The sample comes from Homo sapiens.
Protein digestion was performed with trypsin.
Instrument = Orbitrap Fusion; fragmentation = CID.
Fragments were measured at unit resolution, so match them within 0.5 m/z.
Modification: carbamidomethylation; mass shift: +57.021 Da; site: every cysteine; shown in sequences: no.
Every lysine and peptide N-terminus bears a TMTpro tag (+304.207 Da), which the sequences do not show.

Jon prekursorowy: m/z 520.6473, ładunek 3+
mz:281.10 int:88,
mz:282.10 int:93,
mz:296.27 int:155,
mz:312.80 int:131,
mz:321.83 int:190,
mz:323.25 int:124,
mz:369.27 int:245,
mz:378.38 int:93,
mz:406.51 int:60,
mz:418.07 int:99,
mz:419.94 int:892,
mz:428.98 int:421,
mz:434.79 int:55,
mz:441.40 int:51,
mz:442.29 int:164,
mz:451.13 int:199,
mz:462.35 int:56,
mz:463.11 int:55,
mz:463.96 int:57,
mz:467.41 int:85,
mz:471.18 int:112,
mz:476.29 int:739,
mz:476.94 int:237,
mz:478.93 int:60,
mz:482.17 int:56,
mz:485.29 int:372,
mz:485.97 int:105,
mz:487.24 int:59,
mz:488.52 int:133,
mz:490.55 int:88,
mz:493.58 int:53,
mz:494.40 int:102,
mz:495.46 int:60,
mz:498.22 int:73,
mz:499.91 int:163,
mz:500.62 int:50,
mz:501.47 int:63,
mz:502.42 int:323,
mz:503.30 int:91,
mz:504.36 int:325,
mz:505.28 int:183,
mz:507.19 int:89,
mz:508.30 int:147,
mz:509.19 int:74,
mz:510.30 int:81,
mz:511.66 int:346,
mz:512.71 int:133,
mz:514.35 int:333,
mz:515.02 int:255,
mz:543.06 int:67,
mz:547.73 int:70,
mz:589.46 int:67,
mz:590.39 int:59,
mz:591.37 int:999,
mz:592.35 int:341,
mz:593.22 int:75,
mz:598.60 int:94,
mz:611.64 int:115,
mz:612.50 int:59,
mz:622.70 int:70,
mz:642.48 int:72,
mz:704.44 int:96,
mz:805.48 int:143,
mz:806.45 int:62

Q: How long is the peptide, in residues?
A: Residues: 11.

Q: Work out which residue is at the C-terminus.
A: Arginine, written R.

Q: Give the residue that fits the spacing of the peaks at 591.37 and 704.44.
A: A residue mass of 113.08, that of leucine or isoleucine (L/I), matches the observed gap of 113.07.

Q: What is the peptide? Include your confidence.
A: HISLTLPATFR (0.99)

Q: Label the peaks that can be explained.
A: y5 2+ = 296.27 | b3 2+ = 321.83 | b4 2+ = 378.38 | b5-H2O 2+ = 419.94 | b5 2+ = 428.98 | b1 = 442.29 | b6-H2O 2+ or y4-H2O = 476.29 | b6 2+ = 485.29 | y4 = 494.40 | precursor-H2O 3+ = 515.02 | y5 = 591.37 | y5 M+1 = 592.35 | b3 = 642.48 | y6 = 704.44 | y7 = 805.48 | y7 M+1 = 806.45

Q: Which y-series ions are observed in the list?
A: y4, y5, y6 and y7.

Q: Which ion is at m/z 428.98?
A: The identity of the m/z 428.98 peak is b5 2+: the first 5 residues (HISLT), charge 2+.

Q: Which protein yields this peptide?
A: Multivesicular body subunit 12B (MVB12B, Q9H7P6), residues 222 to 232.

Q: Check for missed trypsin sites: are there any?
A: None were missed.